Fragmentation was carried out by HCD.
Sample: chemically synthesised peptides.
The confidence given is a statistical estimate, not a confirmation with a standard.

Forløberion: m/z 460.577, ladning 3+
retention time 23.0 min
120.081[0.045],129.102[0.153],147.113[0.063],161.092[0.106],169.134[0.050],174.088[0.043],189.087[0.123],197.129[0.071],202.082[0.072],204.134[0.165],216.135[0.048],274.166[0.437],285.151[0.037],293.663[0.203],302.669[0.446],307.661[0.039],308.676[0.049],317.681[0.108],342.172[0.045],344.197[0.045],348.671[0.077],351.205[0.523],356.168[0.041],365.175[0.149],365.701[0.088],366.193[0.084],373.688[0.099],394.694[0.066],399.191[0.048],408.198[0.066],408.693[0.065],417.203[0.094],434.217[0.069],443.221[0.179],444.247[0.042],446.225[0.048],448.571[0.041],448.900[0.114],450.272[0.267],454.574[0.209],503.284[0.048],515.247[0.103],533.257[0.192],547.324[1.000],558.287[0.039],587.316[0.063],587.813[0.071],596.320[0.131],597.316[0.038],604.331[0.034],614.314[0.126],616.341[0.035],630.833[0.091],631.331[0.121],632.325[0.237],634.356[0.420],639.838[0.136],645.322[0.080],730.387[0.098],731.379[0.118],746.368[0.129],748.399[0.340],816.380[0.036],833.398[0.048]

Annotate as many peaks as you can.
147.113,y1
204.134,y2
351.205,y3
450.272,y4
547.324,y5
274.166,y5^2+
634.356,y6
317.681,y6^2+
748.399,y7
596.320,y11^2+
639.838,y12^2+
189.087,b2
446.225,b4
533.257,b5
632.325,b6
746.368,b7
373.688,b7^2+
833.398,b8
417.203,b8^2+
129.102,y1-H2O
616.341,y6-H2O
308.676,y6-H2O^2+
730.387,y7-H2O
731.379,y7-NH3
365.701,y7-H2O^2+
366.193,y7-NH3^2+
587.316,y11-H2O^2+
587.813,y11-NH3^2+
630.833,y12-H2O^2+
631.331,y12-NH3^2+
515.247,b5-H2O
614.314,b6-H2O
307.661,b6-H2O^2+
365.175,b7-NH3^2+
816.380,b8-NH3
408.198,b8-H2O^2+
408.693,b8-NH3^2+
161.092,a2
604.331,a6
454.574,precursor-H2O^3+
169.134,int PV-CO
174.088,int NS-CO
197.129,int PV
202.082,int NS
216.135,int SK
344.197,int PVF
444.247,int KESV
120.081,imm(F)

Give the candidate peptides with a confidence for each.
  TSKESVNSPVFGK - 99%

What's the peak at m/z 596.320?
Ion: y11^2+. m/z: 596.320. Corresponds to the last 11 residues (KESVNSPVFGK), charge 2+.

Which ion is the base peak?
m/z 547.324 = y5; the last 5 residues (PVFGK), charge 1+.